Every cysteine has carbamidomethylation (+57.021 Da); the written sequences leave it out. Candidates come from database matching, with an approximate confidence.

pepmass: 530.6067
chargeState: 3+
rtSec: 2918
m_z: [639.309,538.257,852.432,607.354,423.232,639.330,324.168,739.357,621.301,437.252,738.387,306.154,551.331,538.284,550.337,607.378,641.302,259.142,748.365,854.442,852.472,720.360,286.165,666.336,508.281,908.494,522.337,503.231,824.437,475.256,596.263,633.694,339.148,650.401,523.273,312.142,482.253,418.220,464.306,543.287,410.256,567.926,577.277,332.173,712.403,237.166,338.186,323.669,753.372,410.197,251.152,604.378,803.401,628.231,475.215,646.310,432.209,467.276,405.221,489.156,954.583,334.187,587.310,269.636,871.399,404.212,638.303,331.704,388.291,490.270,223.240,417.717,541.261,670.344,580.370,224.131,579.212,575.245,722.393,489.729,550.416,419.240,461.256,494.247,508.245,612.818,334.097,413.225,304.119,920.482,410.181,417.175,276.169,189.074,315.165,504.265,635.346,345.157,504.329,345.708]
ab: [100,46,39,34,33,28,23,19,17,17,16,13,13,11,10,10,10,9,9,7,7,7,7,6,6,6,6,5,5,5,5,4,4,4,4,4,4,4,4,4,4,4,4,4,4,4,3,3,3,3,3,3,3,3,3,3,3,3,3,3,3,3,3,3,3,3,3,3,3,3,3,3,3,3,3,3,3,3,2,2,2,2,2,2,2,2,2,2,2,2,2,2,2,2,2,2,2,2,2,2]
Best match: VSHLLGMNVTDFTR
Posterior probability: 0.99
Lower-ranked matches: n/a
Elemental formula: C69H112N20O21S; Calculated monoisotopic mass: 1588.8032 Da; Precursor error: -3.1 ppm; Matched intensity: 55%; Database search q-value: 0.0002; Measured neutral mass: 1588.798 Da; Order taken from the database: V1-H3, T13-R14
Fragment ions: 639.309 y5 | 538.257 y4 | 852.432 b8 | 607.354 b6 | 423.232 y3 | 324.168 b3 | 621.301 y5-H2O | 437.252 b4 | 738.387 b7 | 306.154 b3-H2O | 550.337 b5 | 259.142 y2-NH3 | 720.360 y6-H2O | 522.337 a5 | 824.437 a8 | 577.277 y10^2 | 251.152 int HL | 405.221 y3-H2O | 269.636 y4^2 | 417.717 b8-H2O^2 | 419.240 b4-H2O | 276.169 y2 | 315.165 int NVT | 345.157 int MNV

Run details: Conditions of this sample: extract: PBS wash with protease inhibitors. The peptides come from proteins digested with trypsin. The experiment used timsTOF Pro as its mass spectrometer.